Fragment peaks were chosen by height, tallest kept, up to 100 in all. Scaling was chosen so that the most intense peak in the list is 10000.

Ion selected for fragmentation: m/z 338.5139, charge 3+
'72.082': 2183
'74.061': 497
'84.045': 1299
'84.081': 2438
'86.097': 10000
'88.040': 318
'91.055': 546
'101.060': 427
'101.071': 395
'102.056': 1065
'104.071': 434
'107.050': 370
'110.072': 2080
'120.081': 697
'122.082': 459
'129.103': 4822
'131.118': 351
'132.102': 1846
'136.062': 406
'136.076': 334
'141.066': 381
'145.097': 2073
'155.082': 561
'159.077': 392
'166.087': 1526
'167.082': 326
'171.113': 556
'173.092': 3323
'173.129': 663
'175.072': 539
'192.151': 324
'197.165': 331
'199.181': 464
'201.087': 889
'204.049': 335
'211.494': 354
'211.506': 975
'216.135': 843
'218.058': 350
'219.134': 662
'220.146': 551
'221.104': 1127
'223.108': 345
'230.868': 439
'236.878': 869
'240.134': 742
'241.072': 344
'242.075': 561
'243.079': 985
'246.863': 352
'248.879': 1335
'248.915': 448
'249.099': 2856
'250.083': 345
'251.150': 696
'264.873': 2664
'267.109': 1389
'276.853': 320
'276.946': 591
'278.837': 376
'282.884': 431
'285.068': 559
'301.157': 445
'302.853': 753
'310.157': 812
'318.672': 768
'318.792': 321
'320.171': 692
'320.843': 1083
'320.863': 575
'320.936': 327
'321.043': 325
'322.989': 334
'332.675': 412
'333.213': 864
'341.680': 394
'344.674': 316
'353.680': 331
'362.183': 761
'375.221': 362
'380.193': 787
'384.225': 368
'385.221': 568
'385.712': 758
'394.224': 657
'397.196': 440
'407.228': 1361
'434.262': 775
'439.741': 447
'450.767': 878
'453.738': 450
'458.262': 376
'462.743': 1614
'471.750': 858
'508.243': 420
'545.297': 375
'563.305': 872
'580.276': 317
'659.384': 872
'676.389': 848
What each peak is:
ion	m/z
y1 +L	132.102
y2 +S	219.134
y4 +KS	434.262
y5 +E	563.305
y6 +L	676.389
y7++ +H	407.228
y8++ +E	471.750
b2 +AE	201.087
b5 +HLE	580.276
y5-H2O	545.297
y8-H2O++	462.743
a2	173.092
int. EHL-H2O	362.183
int. EHL	380.193
int. LEKS	458.262
immonium E-H2O	84.045
immonium K-NH3	84.081
immonium L/I	86.097
immonium E	102.056
immonium H	110.072
Proposed sequence: AEHLEKSSL
Match probability: 99%
Modified residues: none
Monoisotopic mass: 1012.5189 Da
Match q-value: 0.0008
Protein's organism: Homo sapiens
Order not shown by the fragments: K6-S7

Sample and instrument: The sample was obtained from Homo sapiens. Conditions of this sample: strain: HAP1; material: cultured cells; extract: HLA class I immunopeptides (W6/32 immunoprecipitation). No protease digestion was performed before the peptides were measured. The spectra come from Q Exactive HF, and fragmentation was by HCD.